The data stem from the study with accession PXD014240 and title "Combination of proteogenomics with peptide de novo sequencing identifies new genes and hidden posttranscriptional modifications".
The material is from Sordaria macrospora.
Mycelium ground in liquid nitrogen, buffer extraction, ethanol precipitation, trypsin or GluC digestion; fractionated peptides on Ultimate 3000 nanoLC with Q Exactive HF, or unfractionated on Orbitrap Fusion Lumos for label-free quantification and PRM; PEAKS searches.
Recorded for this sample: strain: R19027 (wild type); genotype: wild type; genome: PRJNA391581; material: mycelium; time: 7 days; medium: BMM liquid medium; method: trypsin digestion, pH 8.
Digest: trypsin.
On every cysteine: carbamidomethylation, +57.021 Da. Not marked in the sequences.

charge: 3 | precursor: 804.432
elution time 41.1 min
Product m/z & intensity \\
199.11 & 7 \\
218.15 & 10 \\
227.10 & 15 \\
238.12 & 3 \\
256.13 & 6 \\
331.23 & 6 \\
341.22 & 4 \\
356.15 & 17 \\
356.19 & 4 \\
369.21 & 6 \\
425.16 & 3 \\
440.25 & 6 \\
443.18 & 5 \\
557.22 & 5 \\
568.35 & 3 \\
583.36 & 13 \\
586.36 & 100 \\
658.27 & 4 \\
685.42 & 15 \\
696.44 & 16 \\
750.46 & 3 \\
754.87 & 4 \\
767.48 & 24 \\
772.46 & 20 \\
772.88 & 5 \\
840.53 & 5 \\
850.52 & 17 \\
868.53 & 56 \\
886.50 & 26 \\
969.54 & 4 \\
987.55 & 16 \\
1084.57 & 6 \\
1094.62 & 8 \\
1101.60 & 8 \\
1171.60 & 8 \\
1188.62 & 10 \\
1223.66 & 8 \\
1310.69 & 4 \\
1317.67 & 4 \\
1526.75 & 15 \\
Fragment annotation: {"internal TP": 199.11, "y2": 218.15, "internal PE": 227.10, "internal PSA-H2O": 238.12, "internal PSA": 256.13, "y3": 331.23, "internal QVL": 341.22, "internal PEE": 356.15, "internal VQQ": 356.19, "internal PSAL": 369.21, "internal PSALA": 440.25, "internal PEES": 443.18, "internal PEESN": 557.22, "y6-H2O": 568.35, "b5": 583.36, "y6": 586.36, "internal PEESNT": 658.27, "y7": 685.42, "b6": 696.44, "b7-NH3": 750.46, "b7": 767.48, "y8": 772.46, "a8": 840.53, "b8-H2O": 850.52, "b8": 868.53, "y9": 886.50, "y10-H2O": 969.54, "y10": 987.55, "b10": 1094.62, "y11": 1101.60, "y12-NH3": 1171.60, "y12": 1188.62, "b11": 1223.66, "b12": 1310.69, "y13": 1317.67}
Leading candidate: KVQQVLATPEESNTNSVPSALAK
Estimated probability: 99%
Close rivals: n/a
Modifications: none
Molecular formula: C103H175N29O37
Explained intensity: 93%
Cleavages seen: 14 of 22
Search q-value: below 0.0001
Protein match: Glutathione synthetase (SMACR_05364, A0A8S8ZJJ5)
Location: 336-358
Taxon: Sordaria macrospora
Order not shown by the fragments: K1-V5, P9-E10, P18-A20, A22-K23